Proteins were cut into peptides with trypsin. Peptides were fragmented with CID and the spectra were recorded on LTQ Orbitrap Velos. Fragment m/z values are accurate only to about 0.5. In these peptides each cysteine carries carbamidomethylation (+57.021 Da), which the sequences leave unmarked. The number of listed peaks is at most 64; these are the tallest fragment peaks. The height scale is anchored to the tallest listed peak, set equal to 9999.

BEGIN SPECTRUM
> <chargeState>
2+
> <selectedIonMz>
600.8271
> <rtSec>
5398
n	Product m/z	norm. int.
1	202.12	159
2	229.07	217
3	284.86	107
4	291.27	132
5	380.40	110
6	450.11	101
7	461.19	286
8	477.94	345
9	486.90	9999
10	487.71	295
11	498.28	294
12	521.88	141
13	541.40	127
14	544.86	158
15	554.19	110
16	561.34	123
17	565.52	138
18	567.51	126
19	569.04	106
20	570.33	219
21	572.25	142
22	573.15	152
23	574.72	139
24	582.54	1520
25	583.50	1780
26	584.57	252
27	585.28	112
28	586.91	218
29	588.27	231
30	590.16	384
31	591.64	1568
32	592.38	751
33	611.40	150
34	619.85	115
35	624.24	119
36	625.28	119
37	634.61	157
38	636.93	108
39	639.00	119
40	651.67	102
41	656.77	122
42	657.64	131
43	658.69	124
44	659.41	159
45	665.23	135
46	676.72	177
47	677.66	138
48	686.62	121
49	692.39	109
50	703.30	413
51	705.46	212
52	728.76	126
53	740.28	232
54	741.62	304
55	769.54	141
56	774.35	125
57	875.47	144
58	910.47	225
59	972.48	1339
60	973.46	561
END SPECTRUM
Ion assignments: {"486.90": "y10^2", "591.64": "precursor-18^2", "972.48": "y10", "973.46": "y10+i", "703.30": "y7", "590.16": "y6", "498.28": "b5", "461.19": "y5", "740.28": "b7", "910.47": "b9", "229.07": "b2"}
Proposed sequence: LDPTALEGLSGK
Probability correct: 99%
Lower-ranked matches: none
PTMs: none
Matched intensity: 58%
Residues whose order the peaks leave open: L1-D2, P3-A5, G8-L9, S10-K12